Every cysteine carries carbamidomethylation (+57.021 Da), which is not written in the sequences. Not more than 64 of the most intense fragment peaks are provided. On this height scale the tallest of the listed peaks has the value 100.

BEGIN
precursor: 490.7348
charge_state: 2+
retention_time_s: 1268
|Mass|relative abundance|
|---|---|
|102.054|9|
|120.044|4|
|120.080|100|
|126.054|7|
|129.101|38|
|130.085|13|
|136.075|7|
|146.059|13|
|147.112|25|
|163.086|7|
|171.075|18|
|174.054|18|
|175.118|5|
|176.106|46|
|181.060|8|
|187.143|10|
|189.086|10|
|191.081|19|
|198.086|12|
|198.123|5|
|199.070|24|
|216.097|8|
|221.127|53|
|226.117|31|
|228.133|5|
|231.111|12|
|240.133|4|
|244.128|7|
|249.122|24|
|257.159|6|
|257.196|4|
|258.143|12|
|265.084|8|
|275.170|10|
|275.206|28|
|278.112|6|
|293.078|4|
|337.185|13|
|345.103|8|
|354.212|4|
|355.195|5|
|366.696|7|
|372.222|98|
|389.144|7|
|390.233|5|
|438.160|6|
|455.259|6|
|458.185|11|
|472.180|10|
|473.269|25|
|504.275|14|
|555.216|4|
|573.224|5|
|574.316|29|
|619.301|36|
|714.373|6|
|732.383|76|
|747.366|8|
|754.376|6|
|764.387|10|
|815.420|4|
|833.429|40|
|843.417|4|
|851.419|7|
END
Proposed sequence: ESW[+3.9949]TTPQK - 90%
Mods: oxidation to kynurenine on W3 | Formula: C42H65N11O16 | Calculated mass: 979.4611 Da | Matched intensity: 33% | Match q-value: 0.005 | Protein match: Phenylalanine--tRNA ligase beta subunit (pheT, A5FFM8) | Residues: 616-623 | Organism: Flavobacterium johnsoniae | Residues the ladder does not order: none
Labelled peaks: y1 (147.11), y2 (275.17), y3 (372.22), y4 (473.27), y5 (574.32), y6 (764.39), y7 (851.42), y1-H2O (129.10), y1-NH3 (130.09), y2-H2O (257.16), y2-NH3 (258.14), y3-H2O (354.21), y3-NH3 (355.20), y4-H2O (455.26), y4-H2O++ (228.13), y6-NH3 (747.37), b2-H2O (199.07), b3-H2O (389.14), a1 (102.05), a2 (189.09)

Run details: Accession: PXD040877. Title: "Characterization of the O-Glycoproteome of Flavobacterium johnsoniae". Species: Flavobacterium johnsoniae UW101. Sample conditions: strain: UW101; material: soluble fraction; extract: SDS-PAGE gel bands, trypsin digest. enzyme=trypsin. The data come from Orbitrap Fusion Lumos.